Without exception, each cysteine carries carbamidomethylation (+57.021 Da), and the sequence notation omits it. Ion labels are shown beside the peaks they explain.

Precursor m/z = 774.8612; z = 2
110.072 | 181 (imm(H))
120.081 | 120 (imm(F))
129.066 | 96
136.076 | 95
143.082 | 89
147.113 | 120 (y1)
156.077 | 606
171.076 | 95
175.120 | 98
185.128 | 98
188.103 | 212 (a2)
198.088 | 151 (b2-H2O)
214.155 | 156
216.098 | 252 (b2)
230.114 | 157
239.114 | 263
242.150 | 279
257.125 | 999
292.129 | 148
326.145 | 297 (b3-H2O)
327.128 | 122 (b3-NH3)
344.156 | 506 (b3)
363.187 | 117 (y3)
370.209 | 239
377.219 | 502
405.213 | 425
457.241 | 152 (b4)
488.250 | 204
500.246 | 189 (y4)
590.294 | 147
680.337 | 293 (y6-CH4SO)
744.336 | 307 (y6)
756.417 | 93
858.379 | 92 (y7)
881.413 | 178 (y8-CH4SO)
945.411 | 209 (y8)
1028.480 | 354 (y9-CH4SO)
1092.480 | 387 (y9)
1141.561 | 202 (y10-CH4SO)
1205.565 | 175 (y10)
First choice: NTQIFSNPM[Oxidation]HTDK (confidence 0.99)
Mods: oxidation on M9 | Molecular formula: C65H101N19O23S | Error: +2.6 ppm | Matched intensity: 49% | Bond coverage: 9 of 12 | Measured neutral mass: 1547.708 Da

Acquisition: The study covers Caenorhabditis elegans and Homo sapiens. Cleavage enzyme: trypsin. Spectra were recorded on Q Exactive HF using HCD fragmentation.